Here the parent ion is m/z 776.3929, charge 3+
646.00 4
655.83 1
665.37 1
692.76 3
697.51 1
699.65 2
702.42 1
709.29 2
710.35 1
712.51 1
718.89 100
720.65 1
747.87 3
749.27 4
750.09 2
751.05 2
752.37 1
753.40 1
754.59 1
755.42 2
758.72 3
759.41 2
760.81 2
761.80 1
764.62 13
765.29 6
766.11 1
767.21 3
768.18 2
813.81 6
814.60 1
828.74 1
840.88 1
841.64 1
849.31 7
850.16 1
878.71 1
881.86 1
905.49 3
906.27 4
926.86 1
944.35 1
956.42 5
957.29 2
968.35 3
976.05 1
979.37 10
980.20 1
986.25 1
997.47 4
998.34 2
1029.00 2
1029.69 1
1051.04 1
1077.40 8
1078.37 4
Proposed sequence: SSPVM(ox)LAELSTGEADILHDIGR, probability 90%
Modifications: oxidation on M5 | Elemental formula: C98H163N27O36S | Calculated monoisotopic mass: 2326.1475 Da | Bond coverage: 2 of 21 | Observed mass: 2326.157 Da
Peak assignments: 905.49 y17^2+, 979.37 y18^2+, 1077.40 y20^2+ or b21^2+

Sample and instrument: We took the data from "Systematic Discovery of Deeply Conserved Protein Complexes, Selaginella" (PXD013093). The sample was obtained from Selaginella moellendorffii. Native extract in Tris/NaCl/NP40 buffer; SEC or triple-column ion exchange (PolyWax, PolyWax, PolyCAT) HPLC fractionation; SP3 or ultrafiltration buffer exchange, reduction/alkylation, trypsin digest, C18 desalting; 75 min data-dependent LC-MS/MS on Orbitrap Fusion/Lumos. Conditions of this sample: run type: fraction series; material: green tissue; extract: native protein extract, size exclusion chromatography; fraction: SEC fraction 12. Peptides were produced with trypsin as the protease. MS/MS acquired on Orbitrap Fusion Lumos. Fragment m/z values are accurate only to about 0.5.